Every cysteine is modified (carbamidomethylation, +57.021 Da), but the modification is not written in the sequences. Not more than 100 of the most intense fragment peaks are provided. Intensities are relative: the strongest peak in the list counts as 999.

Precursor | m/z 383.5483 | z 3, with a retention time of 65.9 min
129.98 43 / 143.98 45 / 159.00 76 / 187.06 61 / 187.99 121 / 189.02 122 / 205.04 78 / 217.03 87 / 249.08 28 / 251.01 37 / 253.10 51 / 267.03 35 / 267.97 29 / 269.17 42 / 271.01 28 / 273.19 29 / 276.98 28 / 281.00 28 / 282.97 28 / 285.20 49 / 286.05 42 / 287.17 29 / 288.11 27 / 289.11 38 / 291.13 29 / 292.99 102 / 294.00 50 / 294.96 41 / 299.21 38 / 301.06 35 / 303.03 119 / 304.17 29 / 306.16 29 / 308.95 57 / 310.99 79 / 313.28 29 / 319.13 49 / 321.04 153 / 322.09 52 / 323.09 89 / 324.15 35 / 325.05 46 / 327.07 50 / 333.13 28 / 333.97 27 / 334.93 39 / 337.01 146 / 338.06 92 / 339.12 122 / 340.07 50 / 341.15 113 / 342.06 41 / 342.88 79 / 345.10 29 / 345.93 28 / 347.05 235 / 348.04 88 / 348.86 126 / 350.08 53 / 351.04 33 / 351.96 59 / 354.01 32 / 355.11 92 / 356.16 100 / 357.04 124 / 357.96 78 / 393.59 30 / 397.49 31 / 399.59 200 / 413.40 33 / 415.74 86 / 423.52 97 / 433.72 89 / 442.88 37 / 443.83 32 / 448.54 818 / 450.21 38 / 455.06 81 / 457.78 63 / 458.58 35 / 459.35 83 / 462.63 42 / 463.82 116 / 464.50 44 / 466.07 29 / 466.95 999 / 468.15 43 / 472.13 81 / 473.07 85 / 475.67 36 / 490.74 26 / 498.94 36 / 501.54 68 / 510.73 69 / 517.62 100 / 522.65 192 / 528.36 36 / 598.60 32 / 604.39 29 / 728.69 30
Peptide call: DTSLKAKSLW
Chance of being right: 0.99
Precursor mass error: -0.6 ppm | Explained intensity: 24% | Bonds covered: 5 of 9 | Source protein: Pumilio homology domain family member 6 (puf6, Q9UU76) | Observed mass: 1147.623 Da | Stretches of unproven order: L4-K5, A6-L9
What each peak is:
| m/z | ion |
|---|---|
| 159.00 | imm W |
| 189.02 | a2 |
| 205.04 | y1 |
| 217.03 | b2 |
| 303.03 | y5++ |
| 423.52 | y7++ |
| 463.82 | b9-H2O++ |
| 466.95 | y8++ |
| 473.07 | b9++ |
| 517.62 | y9++ |
| 604.39 | y5 |

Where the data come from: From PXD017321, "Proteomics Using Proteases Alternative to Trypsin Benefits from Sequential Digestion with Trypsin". organism=Schizosaccharomyces pombe OY26. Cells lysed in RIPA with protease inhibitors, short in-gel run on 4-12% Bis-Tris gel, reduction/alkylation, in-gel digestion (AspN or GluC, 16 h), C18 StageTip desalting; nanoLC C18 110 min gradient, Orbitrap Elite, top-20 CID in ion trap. Sample details: strain: oy26; material: whole cell lysate; extract: in-gel digest with AspN. Proteolysis: Asp-N. Instrument: LTQ Orbitrap Elite; fragmentation: CID. Fragment m/z values are accurate only to about 0.5.